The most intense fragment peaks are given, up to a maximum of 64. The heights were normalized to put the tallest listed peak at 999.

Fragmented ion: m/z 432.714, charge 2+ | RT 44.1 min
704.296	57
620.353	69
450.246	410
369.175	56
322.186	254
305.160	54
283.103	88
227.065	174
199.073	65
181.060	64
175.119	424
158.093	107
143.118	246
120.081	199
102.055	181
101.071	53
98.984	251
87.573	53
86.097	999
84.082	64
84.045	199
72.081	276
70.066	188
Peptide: EDGIQFR
Chance of being right: 98%
Not ruled out: nothing close
Intensity explained: 69%
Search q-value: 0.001
Measured neutral mass: 863.413 Da
Peak assignments: 84.045: E-H2O immonium, 86.097: L/I immonium, 101.071: Q immonium, 102.055: a(1), 120.081: F immonium, 158.093: y(1)-NH3, 175.119: y(1), 227.065: b(2)-H2O, 305.160: y(2)-NH3, 322.186: y(2), 450.246: y(3), 620.353: y(5)

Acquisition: Taxon: Microbacterium sp. LEw-1055. Shotgun proteomics of the bacterium Microbacterium lemovicicum Viu22 exposed to 10 µM uranyl nitrate versus an untreated control, sampled at 30 min, 4 h and 24 h. Proteins were identified against a database derived from the strain's complete genome. Sample details: strain: Viu22. Protein digestion was performed with trypsin. Run on Q Exactive HF.